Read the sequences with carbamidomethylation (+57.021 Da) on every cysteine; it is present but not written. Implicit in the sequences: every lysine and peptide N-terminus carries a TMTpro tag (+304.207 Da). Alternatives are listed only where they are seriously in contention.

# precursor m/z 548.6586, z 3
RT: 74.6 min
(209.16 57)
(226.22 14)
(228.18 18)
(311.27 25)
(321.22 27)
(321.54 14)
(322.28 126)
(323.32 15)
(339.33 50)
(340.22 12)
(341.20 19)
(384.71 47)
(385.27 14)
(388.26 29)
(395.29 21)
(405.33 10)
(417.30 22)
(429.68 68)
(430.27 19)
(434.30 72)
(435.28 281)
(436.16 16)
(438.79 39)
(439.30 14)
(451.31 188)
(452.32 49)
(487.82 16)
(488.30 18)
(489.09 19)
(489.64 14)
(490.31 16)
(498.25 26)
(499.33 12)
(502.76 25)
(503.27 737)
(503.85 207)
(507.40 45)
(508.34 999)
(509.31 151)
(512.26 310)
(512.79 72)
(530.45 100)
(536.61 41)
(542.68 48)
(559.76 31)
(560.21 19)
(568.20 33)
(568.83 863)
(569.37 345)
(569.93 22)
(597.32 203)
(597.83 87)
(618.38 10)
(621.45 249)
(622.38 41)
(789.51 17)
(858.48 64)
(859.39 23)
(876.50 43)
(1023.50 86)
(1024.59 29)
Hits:
1) EALGGGSFLGK - 0.99
Chemical formula: C62[13C]14H124N14[15N]4O21
Share of listed intensity explained: 64%
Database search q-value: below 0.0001
Source protein: UDP-glucose 6-dehydrogenase (KY5_3218c, A0A291Q9N8)
Protein positions: 315-325
Order not shown by the fragments: E1-G6
Interpreted peaks:
311.27 y3^2
384.71 y4^2
395.29 b6^2
438.79 b7^2
451.31 y1
452.32 y1+i
503.27 b8-H2O^2
508.34 y2
509.31 y2+i
512.26 b8^2
542.68 precursor-H2O^3
568.83 b9^2
621.45 y3
622.38 y3+i
858.48 b7-H2O
859.39 b7-H2O+i
876.50 b7
1023.50 b8
1024.59 b8+i

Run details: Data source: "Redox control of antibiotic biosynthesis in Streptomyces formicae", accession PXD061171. The sample material stems from Streptomyces formicae. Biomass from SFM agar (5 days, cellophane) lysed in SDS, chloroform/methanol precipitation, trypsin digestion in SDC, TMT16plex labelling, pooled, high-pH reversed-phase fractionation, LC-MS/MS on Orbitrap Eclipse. Sample details: material: whole-cell biomass; medium: SFM agar; time: 5 days growth. The enzyme used for digestion was trypsin. Tandem mass spectra were obtained on Orbitrap Eclipse by means of CID fragmentation. The fragment scans are low resolution (about ±0.5 m/z).